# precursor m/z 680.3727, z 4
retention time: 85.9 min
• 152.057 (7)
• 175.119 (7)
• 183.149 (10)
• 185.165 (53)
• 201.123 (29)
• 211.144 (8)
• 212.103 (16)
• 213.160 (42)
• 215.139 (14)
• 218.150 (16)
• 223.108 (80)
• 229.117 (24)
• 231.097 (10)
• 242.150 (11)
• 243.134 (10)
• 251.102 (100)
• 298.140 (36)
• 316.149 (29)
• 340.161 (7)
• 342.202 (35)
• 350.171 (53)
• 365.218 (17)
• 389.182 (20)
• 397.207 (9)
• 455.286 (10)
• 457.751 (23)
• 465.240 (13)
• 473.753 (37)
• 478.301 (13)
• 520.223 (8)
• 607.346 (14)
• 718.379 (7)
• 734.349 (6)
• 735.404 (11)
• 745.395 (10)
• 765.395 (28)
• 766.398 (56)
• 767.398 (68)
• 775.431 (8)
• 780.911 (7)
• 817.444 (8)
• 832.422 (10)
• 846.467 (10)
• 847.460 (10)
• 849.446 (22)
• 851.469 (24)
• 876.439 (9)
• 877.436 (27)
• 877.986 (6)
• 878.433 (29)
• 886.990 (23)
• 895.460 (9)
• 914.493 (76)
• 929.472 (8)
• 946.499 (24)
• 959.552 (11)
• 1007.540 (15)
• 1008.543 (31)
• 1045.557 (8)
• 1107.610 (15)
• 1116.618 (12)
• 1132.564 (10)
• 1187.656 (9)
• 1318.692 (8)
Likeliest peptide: LVEIMAGKKPHTPALDAPNQELFAK (confidence 0.99)
Calculated mass: 2717.4575 Da | Mass error: +1.6 ppm | Matched intensity: 33% | Cleavages seen: 12 of 24 | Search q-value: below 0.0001 | Taxon: Ruegeria pomeroyi | Observed mass: 2717.462 Da
Explained peaks:
• 152.057 (7) = ?
• 175.119 (7) = ?
• 183.149 (10) = ?
• 185.165 (53) = a2
• 201.123 (29) = y2-NH3
• 211.144 (8) = ?
• 212.103 (16) = ?
• 213.160 (42) = b2
• 215.139 (14) = ?
• 218.150 (16) = y2
• 223.108 (80) = ?
• 229.117 (24) = ?
• 231.097 (10) = ?
• 242.150 (11) = ?
• 243.134 (10) = ?
• 251.102 (100) = ?
• 298.140 (36) = ?
• 316.149 (29) = ?
• 340.161 (7) = PNQ internal
• 342.202 (35) = b3
• 350.171 (53) = ?
• 365.218 (17) = y3
• 389.182 (20) = ?
• 397.207 (9) = PALD internal
• 455.286 (10) = b4
• 457.751 (23) = ?
• 465.240 (13) = y8-NH3(2+)
• 473.753 (37) = y8(2+)
• 478.301 (13) = y4
• 520.223 (8) = ?
• 607.346 (14) = y5
• 718.379 (7) = y6-NH3
• 734.349 (6) = ?
• 735.404 (11) = y6
• 745.395 (10) = ?
• 765.395 (28) = ?
• 766.398 (56) = ?
• 767.398 (68) = ?
• 775.431 (8) = ?
• 780.911 (7) = ?
• 817.444 (8) = ?
• 832.422 (10) = y7-NH3
• 846.467 (10) = ?
• 847.460 (10) = ?
• 849.446 (22) = y7
• 851.469 (24) = b16(2+)
• 876.439 (9) = ?
• 877.436 (27) = ?
• 877.986 (6) = b17-H2O(2+)
• 878.433 (29) = ?
• 886.990 (23) = b17(2+)
• 895.460 (9) = ?
• 914.493 (76) = ?
• 929.472 (8) = y8-NH3
• 946.499 (24) = y8
• 959.552 (11) = ?
• 1007.540 (15) = ?
• 1008.543 (31) = ?
• 1045.557 (8) = ?
• 1107.610 (15) = ?
• 1116.618 (12) = ?
• 1132.564 (10) = y10
• 1187.656 (9) = b11-NH3
• 1318.692 (8) = ?

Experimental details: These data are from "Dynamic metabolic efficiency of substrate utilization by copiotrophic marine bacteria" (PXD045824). Species in the dataset: Alteromonas macleodii and Ruegeria pomeroyi DSS-3. The sample: strain: DSS-3; material: cells; medium: glucose + acetate. Protein cleavage by trypsin. Instrument for these spectra: Orbitrap Fusion.